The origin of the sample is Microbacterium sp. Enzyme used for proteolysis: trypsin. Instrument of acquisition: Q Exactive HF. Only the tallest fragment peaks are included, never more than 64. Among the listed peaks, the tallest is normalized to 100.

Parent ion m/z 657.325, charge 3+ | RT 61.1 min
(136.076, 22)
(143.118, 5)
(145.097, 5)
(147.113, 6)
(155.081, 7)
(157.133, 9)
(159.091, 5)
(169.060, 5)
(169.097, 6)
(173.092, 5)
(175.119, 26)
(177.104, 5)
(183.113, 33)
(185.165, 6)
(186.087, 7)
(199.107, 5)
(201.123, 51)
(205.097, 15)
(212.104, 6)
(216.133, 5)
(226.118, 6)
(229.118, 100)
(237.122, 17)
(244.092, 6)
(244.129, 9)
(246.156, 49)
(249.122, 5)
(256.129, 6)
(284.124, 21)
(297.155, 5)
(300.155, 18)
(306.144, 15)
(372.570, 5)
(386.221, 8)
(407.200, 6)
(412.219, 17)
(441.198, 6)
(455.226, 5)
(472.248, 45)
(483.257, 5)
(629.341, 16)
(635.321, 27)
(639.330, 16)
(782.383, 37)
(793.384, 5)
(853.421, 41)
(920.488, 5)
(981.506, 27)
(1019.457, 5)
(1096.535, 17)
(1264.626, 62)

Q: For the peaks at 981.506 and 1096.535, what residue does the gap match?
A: Between the peaks lies a gap of 115.029, matching aspartate (D), for which the residue mass is 115.027.

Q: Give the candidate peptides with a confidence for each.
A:
1. LDATGFTPADKAFYPEAR	confident

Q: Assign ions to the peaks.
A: 229.12: b2 | 1264.63: y11 | 201.12: a2 | 246.16: y2 | 472.25: y4 | 853.42: y7 | 782.38: y6 | 981.51: y8 | 635.32: y5 | 175.12: y1 | 136.08: Imm-Y | 284.12: int PAD | 300.16: b3 | 1096.54: y9 | 412.22: int PADK | 205.10: int GF | 306.14: int TGF | 244.13: int DK | 155.08: int AT-18 | 169.10: int PA | 216.13: int DK-28 | 483.26: int PADKA | 145.10: int AT-28 | 249.12: int FT | 177.10: int GF-28 | 199.11: int TP | 455.23: y4-17 | 173.09: int AT

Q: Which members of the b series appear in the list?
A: b2 and b3.